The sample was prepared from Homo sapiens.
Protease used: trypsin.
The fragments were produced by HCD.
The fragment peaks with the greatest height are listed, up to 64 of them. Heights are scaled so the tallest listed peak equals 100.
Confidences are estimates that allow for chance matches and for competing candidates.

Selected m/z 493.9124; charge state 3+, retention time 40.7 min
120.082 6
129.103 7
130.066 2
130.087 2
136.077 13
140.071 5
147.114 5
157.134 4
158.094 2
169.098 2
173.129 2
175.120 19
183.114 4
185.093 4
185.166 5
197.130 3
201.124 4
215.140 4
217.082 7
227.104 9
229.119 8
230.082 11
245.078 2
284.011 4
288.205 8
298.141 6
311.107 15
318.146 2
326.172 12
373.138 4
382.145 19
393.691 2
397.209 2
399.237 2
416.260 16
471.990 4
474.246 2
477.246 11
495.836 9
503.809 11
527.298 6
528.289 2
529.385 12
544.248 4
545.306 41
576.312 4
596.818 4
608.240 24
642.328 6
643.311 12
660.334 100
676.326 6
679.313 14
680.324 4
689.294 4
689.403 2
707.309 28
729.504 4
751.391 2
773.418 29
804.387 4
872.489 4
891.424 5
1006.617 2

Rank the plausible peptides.
YM(+15.99)APEVLDEQIR
Match confidence: 99%

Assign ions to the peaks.
| m/z | ion |
|---|---|
| 136.077 | immonium Y |
| 158.094 | y1-NH3 |
| 169.098 | int. AP |
| 175.120 | y1 |
| 201.124 | int. EV-CO |
| 217.082 | int. DE-CO |
| 227.104 | int. PE |
| 229.119 | int. EV |
| 245.078 | int. DE |
| 288.205 | y2 |
| 298.141 | int. APE |
| 311.107 | b2 |
| 318.146 | b3-CH4SO |
| 326.172 | int. PEV |
| 373.138 | int. DEQ |
| 382.145 | b3 |
| 397.209 | int. APEV |
| 399.237 | y3-NH3 |
| 416.260 | y3 |
| 527.298 | y4-H2O |
| 545.306 | y4 |
| 576.312 | y10-H2O++ |
| 608.240 | b5 |
| 642.328 | y5-H2O |
| 643.311 | y5-NH3 |
| 660.334 | y5 |
| 679.313 | a6 |
| 689.294 | b6-H2O |
| 707.309 | b6 |
| 773.418 | y6 |
| 872.489 | y7 |